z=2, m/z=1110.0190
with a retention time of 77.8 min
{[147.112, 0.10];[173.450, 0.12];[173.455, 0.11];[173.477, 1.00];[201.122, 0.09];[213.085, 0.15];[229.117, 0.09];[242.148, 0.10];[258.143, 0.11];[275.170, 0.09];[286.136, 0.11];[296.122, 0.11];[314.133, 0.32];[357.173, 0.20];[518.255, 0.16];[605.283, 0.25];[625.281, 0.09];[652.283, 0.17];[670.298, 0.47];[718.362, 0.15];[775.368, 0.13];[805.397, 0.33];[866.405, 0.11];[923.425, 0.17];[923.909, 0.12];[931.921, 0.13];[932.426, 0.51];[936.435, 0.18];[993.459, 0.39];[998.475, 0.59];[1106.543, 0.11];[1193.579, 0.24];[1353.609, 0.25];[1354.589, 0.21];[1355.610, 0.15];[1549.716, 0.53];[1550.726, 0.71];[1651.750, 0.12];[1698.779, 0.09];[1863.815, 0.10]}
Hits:
* AGLDPDTPVC(+57.02)SLGMSLSGGEQK [99%]
Modified residues: carbamidomethylation on C10; Monoisotopic mass: 2218.0246 Da; Bond coverage: 14 of 21; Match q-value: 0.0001; Species: Labeo rohita; Neutral mass: 2218.023 Da; Order not fixed by the main ion series: A1-L3, P5-T7, P8-V9, G18-E20
What each peak is:
147.112	y1+
201.122	int. SL
213.085	int. DP
229.117	int. LD
242.148	b3+
258.143	y2-NH3+
275.170	y2+
286.136	int. GLD
296.122	int. PDT-H2O
314.133	int. PDT
357.173	b4+
518.255	y5+
605.283	y6+
652.283	b7-H2O+
670.298	b7+
718.362	y7+
775.368	y15++
805.397	y8+
866.405	b9+
923.425	y18-NH3++
931.921	y18++
936.435	y9+
993.459	y10+
1106.543	y11+
1193.579	y12+
1353.609	y13+
1549.716	y15+
1550.726	y15+ isotope

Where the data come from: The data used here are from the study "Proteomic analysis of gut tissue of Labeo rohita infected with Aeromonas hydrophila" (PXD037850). Species sampled: Labeo rohita. Sample details: material: intestine tissue; treatment: vehicle (PBS injection); time: 48 hours post infection. The protease here was trypsin. Acquisition details: instrument Orbitrap Fusion, fragmentation HCD.